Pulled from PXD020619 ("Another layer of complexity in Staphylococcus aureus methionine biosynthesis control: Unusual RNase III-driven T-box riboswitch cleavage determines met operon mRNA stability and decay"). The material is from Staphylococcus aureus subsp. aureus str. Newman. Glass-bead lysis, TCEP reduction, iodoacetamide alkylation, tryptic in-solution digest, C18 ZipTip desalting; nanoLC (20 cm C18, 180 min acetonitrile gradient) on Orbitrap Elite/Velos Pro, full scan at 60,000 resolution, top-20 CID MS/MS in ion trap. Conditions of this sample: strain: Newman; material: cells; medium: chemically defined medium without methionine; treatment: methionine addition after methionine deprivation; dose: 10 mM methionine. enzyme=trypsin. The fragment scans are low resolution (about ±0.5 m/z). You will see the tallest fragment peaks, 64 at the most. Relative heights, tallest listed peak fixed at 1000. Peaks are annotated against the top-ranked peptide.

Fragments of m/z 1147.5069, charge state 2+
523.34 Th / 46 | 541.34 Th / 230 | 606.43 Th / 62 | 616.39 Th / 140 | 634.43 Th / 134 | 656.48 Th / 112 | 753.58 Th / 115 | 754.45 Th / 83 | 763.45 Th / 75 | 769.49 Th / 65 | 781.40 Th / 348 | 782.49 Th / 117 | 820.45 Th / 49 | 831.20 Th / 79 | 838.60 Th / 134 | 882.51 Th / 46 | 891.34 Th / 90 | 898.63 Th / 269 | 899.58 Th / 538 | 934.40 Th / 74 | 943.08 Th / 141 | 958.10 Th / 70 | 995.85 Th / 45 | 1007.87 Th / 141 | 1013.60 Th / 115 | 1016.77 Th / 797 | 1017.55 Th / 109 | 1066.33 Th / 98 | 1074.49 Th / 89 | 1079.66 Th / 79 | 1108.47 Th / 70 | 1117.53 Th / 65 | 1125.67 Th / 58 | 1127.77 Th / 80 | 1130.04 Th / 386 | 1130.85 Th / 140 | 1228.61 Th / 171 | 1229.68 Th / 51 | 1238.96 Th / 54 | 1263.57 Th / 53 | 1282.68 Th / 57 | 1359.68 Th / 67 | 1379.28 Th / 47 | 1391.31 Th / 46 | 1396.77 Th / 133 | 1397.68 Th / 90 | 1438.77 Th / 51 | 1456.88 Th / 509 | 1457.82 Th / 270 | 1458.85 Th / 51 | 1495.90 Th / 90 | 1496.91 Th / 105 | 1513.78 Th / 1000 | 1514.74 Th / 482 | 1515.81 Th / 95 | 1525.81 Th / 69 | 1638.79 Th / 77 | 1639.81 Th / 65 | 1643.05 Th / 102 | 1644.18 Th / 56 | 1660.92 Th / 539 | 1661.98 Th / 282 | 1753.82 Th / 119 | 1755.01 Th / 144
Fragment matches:
- y4-H2O+, 523.34
- y4+, 541.34
- a5+, 606.43
- b5-H2O+, 616.39
- b5+, 634.43
- y5+, 656.48
- a6+, 753.58
- b6-H2O+, 763.45
- y6+, 769.49
- b6+, 781.40
- b6+ M+1, 782.49
- b7-H2O+, 820.45
- y14++, 831.20
- b7+, 838.60
- y7+, 898.63
- y15++, 899.58
- y16++, 943.08
- y17-H2O++, 1007.87
- y8+, 1013.60
- y17++, 1016.77
- y9+, 1127.77
- y10+, 1228.61
- y10+ M+1, 1229.68
- b11-H2O+, 1263.57
- y11+, 1359.68
- b12+, 1396.77
- b12+ M+1, 1397.68
- y12-H2O+, 1438.77
- y12+, 1456.88
- y12+ M+1, 1457.82
- y13-H2O+, 1495.90
- y13-NH3+, 1496.91
- y13+, 1513.78
- y13+ M+1, 1514.74
- b13+, 1525.81
- b14+, 1638.79
- b14+ M+1, 1639.81
- y14+, 1660.92
- y14+ M+1, 1661.98
- b15+, 1753.82
- b15+ M+1, 1755.01
Match: FDFSHFGPMTNDEIDQVER(+10)
Posterior probability: 0.99
Other possibilities: none close
Molecular formula: C94[13C]6H142N22[15N]4O34S | Mass error: +0.3 ppm | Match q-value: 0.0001 | Order not shown by the fragments: F1-D2, Q16-R19